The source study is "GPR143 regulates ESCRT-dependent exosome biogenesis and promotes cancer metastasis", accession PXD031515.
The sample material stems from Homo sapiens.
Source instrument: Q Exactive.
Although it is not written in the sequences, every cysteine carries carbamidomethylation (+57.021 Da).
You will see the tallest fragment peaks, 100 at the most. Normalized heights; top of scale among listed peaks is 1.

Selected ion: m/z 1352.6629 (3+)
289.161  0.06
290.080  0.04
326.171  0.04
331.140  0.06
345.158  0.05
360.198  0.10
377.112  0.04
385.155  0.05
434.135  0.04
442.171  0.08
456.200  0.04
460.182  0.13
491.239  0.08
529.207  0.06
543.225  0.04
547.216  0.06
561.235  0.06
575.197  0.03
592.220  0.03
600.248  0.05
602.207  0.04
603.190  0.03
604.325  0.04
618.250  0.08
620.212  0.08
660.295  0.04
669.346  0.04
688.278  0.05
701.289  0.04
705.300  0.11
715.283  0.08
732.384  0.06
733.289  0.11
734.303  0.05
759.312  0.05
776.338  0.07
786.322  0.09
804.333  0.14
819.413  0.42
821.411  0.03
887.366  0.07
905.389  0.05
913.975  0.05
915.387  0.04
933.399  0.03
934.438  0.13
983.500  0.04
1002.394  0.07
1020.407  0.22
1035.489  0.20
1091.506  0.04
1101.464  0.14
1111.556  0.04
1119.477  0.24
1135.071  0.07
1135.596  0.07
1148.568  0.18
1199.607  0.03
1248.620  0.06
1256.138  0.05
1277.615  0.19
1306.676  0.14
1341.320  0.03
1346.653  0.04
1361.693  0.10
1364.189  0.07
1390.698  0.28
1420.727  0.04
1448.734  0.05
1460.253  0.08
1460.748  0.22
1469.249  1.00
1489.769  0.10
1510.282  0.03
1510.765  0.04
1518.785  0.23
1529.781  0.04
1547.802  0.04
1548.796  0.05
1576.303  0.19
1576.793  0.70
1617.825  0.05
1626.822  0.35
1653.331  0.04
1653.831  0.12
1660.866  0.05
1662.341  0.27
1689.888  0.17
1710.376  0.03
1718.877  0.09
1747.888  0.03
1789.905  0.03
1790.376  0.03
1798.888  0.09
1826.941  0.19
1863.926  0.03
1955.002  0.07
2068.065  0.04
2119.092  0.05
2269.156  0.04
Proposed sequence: WGSECLATDVPLDTLESNLQHLSVLELTDSGALMANR
Assignment confidence: 98%
PTMs: only the fixed ones
Theoretical neutral mass: 4054.9616 Da
Precursor error: +1.3 ppm
Source protein: Nuclear pore complex protein Nup160 (NUP160, Q12769)
Protein positions: 778-814
Protein's organism: Homo sapiens
Marked peaks:
289.16 → y2
360.20 → y3
491.24 → y4
604.33 → y5
732.38 → y7
819.41 → y8
934.44 → y9
1035.49 → y10
1148.57 → y11
1277.62 → y12
1390.70 → y13
1489.77 → y14
1576.79 → y15
1689.89 → y16
1826.94 → y17
913.98 → y17++
1955.00 → y18
2068.07 → y19
2269.16 → y21
1135.07 → y21++
1199.61 → y22++
1256.14 → y23++
1306.68 → y24++
1364.19 → y25++
1420.73 → y26++
1469.25 → y27++
1518.79 → y28++
1576.30 → y29++
1626.82 → y30++
1662.34 → y31++
1718.88 → y32++
1798.89 → y33++
331.14 → b3
460.18 → b4
620.21 → b5
733.29 → b6
804.33 → b7
905.39 → b8
1020.41 → b9
1119.48 → b10
1460.25 → y27-H2O++
1460.75 → y27-NH3++
1510.28 → y28-NH3++
1617.83 → y30-H2O++
1653.33 → y31-H2O++
1710.38 → y32-NH3++
1789.91 → y33-H2O++
1790.38 → y33-NH3++
442.17 → b4-H2O
602.21 → b5-H2O
715.28 → b6-H2O
786.32 → b7-H2O
887.37 → b8-H2O
1002.39 → b9-H2O
1101.46 → b10-H2O
592.22 → a5
705.30 → a6
776.34 → a7
1346.65 → precursor-H2O+++
290.08 → int EC
326.17 → int PLD
345.16 → int CLA
377.11 → int SEC
434.14 → int GSEC
669.35 → int PLDTLE
734.30 → b6 13C
1510.77 → y28-NH3++ 13C
1653.83 → y31-H2O++ 13C